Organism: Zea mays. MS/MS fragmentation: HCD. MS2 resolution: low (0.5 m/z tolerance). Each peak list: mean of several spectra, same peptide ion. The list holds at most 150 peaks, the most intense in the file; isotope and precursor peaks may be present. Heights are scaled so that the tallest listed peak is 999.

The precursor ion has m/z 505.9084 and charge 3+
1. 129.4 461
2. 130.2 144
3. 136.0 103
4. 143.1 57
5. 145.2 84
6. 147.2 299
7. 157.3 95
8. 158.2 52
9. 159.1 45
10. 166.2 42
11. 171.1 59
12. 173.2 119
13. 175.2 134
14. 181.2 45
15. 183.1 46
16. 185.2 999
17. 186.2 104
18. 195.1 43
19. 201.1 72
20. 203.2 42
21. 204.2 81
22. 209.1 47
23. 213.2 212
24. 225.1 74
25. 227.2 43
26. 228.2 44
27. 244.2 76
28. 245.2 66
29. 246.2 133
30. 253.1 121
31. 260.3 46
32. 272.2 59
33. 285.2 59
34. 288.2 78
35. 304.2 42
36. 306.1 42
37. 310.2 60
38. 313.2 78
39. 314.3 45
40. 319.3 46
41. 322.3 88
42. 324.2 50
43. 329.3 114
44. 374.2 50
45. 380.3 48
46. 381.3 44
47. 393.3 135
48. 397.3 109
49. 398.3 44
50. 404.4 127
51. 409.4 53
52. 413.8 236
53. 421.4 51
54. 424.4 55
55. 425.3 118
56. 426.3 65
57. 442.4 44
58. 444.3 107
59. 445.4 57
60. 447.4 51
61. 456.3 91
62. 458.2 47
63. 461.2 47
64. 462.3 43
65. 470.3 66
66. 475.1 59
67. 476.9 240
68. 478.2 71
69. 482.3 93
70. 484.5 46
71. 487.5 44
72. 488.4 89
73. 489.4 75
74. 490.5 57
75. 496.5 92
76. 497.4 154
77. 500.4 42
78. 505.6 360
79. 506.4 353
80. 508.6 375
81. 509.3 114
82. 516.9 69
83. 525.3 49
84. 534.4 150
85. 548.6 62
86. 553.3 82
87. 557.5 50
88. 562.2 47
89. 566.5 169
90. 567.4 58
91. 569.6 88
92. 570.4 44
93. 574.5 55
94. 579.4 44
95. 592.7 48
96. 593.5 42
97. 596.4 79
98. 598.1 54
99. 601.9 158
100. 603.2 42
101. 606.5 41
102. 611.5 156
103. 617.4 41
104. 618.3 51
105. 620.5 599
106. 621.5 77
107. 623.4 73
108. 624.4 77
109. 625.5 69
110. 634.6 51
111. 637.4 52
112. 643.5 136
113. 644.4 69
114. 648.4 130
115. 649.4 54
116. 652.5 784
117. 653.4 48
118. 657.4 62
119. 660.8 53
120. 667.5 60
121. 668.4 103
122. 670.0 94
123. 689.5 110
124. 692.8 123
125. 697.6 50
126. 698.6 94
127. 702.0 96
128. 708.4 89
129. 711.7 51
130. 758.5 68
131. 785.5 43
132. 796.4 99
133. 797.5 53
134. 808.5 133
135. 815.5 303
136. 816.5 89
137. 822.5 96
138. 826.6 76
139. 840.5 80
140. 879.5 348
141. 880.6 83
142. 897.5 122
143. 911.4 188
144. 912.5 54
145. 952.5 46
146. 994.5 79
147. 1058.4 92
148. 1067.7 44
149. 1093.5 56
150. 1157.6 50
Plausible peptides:
1) LVTADHGNAEDM[+15.9949]VK - 99%
Modified residues: oxidation on M12
Molecular formula: C62H102N18O24S
Monoisotopic mass: 1514.7035 Da
Intensity explained: 27%
Bonds covered: 10 of 13
Protein match: 2,3-bisphosphoglycerate-independent phosphoglycerate mutase (P30792)
Order taken from the database: H6-G7, A9-D11
Ions assigned:
y1+ 147.2
a2+ 185.2
b2+ 213.2
y2-H2O+ 228.2
y2+ 246.2
y3+ 393.3
b5-H2O+ 482.3
y9++ 508.6
b11-H2O++ 553.3
y10++ 566.5
y11++ 601.9
y12++ 652.5
y13++ 702.0
y6+ 708.4
b8+ 808.5
y7+ 822.5
y8+ or b9+ 879.5